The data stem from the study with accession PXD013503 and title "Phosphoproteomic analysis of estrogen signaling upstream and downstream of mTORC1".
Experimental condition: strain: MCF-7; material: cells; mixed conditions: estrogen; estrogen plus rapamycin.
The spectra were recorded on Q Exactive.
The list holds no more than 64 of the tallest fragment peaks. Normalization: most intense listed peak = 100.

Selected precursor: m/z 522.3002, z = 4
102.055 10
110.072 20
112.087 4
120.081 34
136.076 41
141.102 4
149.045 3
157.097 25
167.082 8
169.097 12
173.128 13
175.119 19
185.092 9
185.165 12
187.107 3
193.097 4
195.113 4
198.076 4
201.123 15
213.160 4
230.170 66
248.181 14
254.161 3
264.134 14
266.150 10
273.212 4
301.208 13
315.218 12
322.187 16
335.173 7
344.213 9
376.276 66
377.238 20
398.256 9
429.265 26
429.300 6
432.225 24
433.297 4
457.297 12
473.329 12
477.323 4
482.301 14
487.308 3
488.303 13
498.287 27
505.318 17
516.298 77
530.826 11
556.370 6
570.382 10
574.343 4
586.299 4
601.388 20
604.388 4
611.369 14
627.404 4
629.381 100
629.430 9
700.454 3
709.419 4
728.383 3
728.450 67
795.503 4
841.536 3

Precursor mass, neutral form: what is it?
From (m/z − 1.00728) × 4 we get 2085.172 Da.

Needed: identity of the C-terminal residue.
That is lysine (K).

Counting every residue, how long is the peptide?
Peptide length = 15 residues.

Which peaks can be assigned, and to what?
112.087 is Imm-R-NH3 | 141.102 is internal PA-CO | 157.097 is internal SP-CO | 167.082 is internal SP-H2O | 169.097 is internal PA | 173.128 is internal SL-CO | 185.092 is internal SP | 185.165 is internal LV-CO | 195.113 is internal PP | 201.123 is internal SL | 213.160 is internal LV | 230.170 is intact tag | 254.161 is internal PR | 266.150 is y4+++ | 273.212 is a1+ | 301.208 is b1+ | 315.218 is y3++ | 376.276 is y1+ | 398.256 is y5-H3PO4++ | 429.265 is b2+ | 482.301 is y7-H3PO4++ | 488.303 is a3+ | 498.287 is b3-H2O+ | 516.298 is b3+ | 530.826 is y8-H3PO4++ | 574.343 is y9-H3PO4++ | 601.388 is a4+ | 611.369 is b4-H2O+ | 629.381 is b4+ | 629.430 is y3+ | 700.454 is a5+ | 728.450 is b5+ | 795.503 is y5-H3PO4+ | 841.536 is b6+

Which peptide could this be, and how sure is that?
[TMT6plex]-AQSLVISPPAPS[Phospho]PRK[TMT6plex], 99%

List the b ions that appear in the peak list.
b1, b2, b3, b4, b5 and b6.

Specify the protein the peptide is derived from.
Proliferation marker protein Ki-67 (MKI67, P46013), residues 573 to 587.

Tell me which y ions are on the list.
y1, y3 and y4.

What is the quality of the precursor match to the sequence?
A theoretical m/z of 522.3011 puts the error at -1.7 ppm.